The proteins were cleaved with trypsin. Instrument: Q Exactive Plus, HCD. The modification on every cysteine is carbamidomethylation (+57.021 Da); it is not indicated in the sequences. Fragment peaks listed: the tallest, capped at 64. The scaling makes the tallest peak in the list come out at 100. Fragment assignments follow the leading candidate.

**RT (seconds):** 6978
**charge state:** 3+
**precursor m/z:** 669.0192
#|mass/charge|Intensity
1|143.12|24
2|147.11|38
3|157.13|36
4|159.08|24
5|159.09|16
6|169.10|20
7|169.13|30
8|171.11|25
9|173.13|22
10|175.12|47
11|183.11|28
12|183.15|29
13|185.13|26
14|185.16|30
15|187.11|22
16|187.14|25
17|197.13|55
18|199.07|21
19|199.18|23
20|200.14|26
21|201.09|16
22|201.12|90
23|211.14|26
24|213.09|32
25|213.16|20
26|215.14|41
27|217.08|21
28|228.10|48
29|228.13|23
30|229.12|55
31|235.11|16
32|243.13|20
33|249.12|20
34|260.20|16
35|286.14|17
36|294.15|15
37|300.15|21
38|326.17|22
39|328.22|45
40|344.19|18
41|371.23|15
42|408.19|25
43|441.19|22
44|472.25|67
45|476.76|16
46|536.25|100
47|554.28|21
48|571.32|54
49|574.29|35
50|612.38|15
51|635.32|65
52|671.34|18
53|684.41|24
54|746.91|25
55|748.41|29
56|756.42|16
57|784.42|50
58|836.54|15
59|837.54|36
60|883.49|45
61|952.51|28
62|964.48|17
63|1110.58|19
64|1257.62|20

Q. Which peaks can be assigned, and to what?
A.
  147.11 y1
  294.15 y2
  408.19 y3
  536.25 y5
  635.32 y6
  748.41 y7
  964.48 y9
  211.14 b2
  326.17 b3
  574.29 b5
  671.34 b6
  784.42 b7
  883.49 b8
  1257.62 b12
  344.19 y3-64
  472.25 y5-64
  571.32 y6-64
  952.51 b9-18
  1110.58 b11-18
  183.15 a2
  756.42 a7
  228.13 int. VGA

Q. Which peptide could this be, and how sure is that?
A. LPDFTPLVSASEIVGANM[Oxidation]K
Conf.: 90%

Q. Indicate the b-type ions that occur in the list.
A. b2, b3, b5, b6, b7, b8 and b12.

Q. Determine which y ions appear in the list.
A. y1, y2, y3, y5, y6, y7 and y9.

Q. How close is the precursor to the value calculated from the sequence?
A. From the calculated m/z, 669.0152, an error of +6.0 ppm follows.

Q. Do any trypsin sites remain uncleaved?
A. Missed cleavages: none.